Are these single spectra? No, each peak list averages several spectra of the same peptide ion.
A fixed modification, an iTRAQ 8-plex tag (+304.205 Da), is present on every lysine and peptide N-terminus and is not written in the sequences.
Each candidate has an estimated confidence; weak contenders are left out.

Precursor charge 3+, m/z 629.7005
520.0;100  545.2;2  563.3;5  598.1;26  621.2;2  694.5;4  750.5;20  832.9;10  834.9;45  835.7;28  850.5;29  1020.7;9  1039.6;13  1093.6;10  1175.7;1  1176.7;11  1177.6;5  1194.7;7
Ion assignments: {"y_6++": 520.0, "b_4": 750.5, "b_7": 1093.6, "b_8": 1194.7, "b_8++": 598.1, "y_2-NH3": 563.3, "y_6-H2O": 1020.7, "b_8-H2O": 1176.7}
Candidate: SLMNVPFTLEK (90%)
Monoisotopic mass: 1886.0797 Da
Matched intensity: 58%
Order not fixed by the main ion series: S1-N4, P6-F7, L9-K11

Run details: Sample species: Arabidopsis thaliana. Fragmentation was carried out by CID. Fragments were measured at unit resolution, so match them within 0.5 m/z.